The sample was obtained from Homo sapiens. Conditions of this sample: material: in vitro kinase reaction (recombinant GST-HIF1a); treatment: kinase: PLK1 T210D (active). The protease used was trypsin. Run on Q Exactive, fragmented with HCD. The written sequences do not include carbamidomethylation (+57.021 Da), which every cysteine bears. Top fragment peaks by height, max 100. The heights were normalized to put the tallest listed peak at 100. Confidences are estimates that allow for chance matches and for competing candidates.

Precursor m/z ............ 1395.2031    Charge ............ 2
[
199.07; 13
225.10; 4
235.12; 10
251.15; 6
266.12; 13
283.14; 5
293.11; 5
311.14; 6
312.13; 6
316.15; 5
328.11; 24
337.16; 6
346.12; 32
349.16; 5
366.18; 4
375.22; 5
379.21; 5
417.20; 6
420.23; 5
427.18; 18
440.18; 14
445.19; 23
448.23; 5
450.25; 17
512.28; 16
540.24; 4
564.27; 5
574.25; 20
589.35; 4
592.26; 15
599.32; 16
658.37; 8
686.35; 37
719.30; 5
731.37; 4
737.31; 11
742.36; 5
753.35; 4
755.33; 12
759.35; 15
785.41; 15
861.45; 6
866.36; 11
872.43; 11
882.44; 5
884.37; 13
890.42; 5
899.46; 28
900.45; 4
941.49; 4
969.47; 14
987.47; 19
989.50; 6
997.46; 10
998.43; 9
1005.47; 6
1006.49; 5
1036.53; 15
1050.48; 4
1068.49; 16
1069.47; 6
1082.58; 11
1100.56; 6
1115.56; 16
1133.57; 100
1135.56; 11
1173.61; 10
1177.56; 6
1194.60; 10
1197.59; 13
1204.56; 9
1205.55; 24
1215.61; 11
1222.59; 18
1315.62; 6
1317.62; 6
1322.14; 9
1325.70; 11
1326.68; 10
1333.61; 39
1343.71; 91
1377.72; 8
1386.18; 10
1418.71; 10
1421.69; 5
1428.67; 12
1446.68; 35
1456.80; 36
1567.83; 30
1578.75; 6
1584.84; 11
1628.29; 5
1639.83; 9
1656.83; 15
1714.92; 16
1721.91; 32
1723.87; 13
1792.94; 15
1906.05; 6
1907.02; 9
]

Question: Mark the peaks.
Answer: 375.22 -> y3 | 512.28 -> y4 | 599.32 -> y5 | 686.35 -> y6 | 785.41 -> y7 | 899.46 -> y8 | 1036.53 -> y9 | 1133.57 -> y10 | 1343.71 -> y12 | 1456.80 -> y13 | 1584.84 -> y14 | 1721.91 -> y15 | 861.45 -> y15++ | 1792.94 -> y16 | 1906.05 -> y17 | 346.12 -> b3 | 445.19 -> b4 | 592.26 -> b5 | 755.33 -> b6 | 884.37 -> b7 | 997.46 -> b8 | 1068.49 -> b9 | 1205.55 -> b10 | 1333.61 -> b11 | 1446.68 -> b12 | 1656.83 -> b14 | 1322.14 -> b23++ | 882.44 -> y8-NH3 | 1115.56 -> y10-H2O | 1325.70 -> y12-H2O | 1326.68 -> y12-NH3 | 1567.83 -> y14-NH3 | 199.07 -> b2-H2O | 328.11 -> b3-H2O | 427.18 -> b4-H2O | 574.25 -> b5-H2O | 737.31 -> b6-H2O | 866.36 -> b7-H2O | 1050.48 -> b9-H2O | 1428.67 -> b12-H2O | 417.20 -> a4 | 564.27 -> a5 | 1177.56 -> a10 | 1386.18 -> p-H2O++ | 225.10 -> internal-SH | 235.12 -> internal-PH | 251.15 -> internal-HL | 266.12 -> internal-HQ | 283.14 -> internal-FY-CO | 293.11 -> internal-YE | 311.14 -> internal-FY | 312.13 -> internal-SSH | 316.15 -> internal-SEV | 337.16 -> internal-AHQ | 349.16 -> internal-PHN | 366.18 -> internal-HLD | 379.21 -> internal-HQL | 440.18 -> internal-FYE | 448.23 -> internal-PHNV | 450.25 -> internal-LAHQ

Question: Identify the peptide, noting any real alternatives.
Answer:
  ESEVFYELAHQLPLPHNVSSHLDK (confidence 99%)

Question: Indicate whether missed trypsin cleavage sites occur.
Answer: No missed sites.

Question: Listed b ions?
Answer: b3, b4, b5, b6, b7, b8, b9, b10, b11, b12, b14 and b23.

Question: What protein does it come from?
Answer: Hypoxia-inducible factor 1-alpha (HIF1A, Q16665), residues 33 to 56.

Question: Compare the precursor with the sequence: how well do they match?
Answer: m/z (calc) = 1395.1983; error = +3.4 ppm.